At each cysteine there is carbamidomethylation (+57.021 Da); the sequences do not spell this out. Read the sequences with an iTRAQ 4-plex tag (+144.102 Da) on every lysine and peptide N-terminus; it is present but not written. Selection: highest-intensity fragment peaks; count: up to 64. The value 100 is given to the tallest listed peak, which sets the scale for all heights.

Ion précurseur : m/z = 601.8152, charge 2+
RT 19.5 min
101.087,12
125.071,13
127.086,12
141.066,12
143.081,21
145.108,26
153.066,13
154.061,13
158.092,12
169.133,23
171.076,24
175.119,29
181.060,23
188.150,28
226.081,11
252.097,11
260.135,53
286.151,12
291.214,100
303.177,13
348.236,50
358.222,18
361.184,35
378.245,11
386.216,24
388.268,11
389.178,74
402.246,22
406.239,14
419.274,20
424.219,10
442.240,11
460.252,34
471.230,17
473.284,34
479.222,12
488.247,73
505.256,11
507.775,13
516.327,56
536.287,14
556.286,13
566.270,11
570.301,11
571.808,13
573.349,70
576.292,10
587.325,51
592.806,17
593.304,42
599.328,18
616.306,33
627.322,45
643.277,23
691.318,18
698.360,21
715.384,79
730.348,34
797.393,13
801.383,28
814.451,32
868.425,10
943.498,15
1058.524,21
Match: DEVQNAVQR, 0.99
Monoisotopic mass: 1201.6173 Da
Share of listed intensity explained: 47%
Bonds covered: 8 of 8
Protein match: Collagen alpha-3(VI) chain (COL6A3, P12111)
Species: Homo sapiens
Measured neutral mass: 1201.616 Da
Peak assignments: 145.108: intact tag, 158.092: y1-NH3, 175.119: y1, 260.135: b1, 286.151: y2-NH3, 303.177: y2, 361.184: a2, 389.178: b2, 402.246: y3, 460.252: a3, 473.284: y4, 488.247: b3, 570.301: y5-NH3, 587.325: y5, 592.806: precursor-H2O 2+, 593.304: precursor-NH3 2+, 616.306: b4, 698.360: y6-NH3, 715.384: y6, 730.348: b5, 801.383: b6, 814.451: y7, 943.498: y8

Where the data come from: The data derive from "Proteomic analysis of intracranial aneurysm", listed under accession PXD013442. Sample: Homo sapiens. The sample: material: brain vessel tissue; groups in itraq mix: control and three intracranial aneurysm subgroups (pooled). Protein digestion was performed with trypsin. Instrument: LTQ Orbitrap; fragmentation: HCD.